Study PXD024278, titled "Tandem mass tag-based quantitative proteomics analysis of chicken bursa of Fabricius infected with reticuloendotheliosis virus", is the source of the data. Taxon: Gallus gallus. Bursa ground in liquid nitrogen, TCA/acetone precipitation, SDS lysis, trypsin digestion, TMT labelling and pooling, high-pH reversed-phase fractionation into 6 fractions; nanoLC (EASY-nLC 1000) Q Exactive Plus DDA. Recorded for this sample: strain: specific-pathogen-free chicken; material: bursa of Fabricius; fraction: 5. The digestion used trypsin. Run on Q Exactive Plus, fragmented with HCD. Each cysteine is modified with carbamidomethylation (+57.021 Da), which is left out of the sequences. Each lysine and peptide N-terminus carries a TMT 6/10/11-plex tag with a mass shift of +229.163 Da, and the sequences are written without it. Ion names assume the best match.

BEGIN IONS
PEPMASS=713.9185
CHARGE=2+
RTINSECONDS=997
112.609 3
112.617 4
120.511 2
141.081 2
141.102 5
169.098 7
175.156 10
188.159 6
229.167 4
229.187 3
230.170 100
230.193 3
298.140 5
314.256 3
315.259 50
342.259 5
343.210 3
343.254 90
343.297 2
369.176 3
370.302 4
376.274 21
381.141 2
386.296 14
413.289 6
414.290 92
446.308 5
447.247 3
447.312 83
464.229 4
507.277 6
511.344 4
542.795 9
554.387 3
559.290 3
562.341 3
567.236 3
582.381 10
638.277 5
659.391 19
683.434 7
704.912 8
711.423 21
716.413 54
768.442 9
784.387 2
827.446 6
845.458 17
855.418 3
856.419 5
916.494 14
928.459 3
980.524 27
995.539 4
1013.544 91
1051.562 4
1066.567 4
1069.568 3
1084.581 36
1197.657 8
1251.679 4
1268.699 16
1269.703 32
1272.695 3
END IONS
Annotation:
376.27: y1 +K
447.31: y2 +A
562.34: y3 +D
659.39: y4 +P
716.41: y5 +G
845.46: y6 +E
916.49: y7 +A
1013.54: y8 +P
507.28: y8++
1084.58: y9 +A
542.80: y9++
343.25: b1 +I
414.29: b2 +A
511.34: b3 +P
582.38: b4 +A
711.42: b5 +E
768.44: b6 +G
980.52: b8 +PD
1051.56: b9 +A
827.45: y6-H2O
995.54: y8-H2O
1066.57: y9-H2O
315.26: a1
386.30: a2
554.39: a4
704.91: parent-H2O++
141.10: AP-CO internal
169.10: AP internal
298.14: PAE internal
369.18: APAE internal
567.24: PAEGPD internal
230.17: intact tag
ID: IAPAEGPDAK [99%]
Calculated monoisotopic mass: 1425.8233 Da | Bonds covered: 9 of 9 | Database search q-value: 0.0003 | Source protein: Insulin-like growth factor 2 mRNA-binding protein 3 (IGF2BP3, Q5ZLP8) | Residues: 445-454 | Precursor neutral mass: 1425.822 Da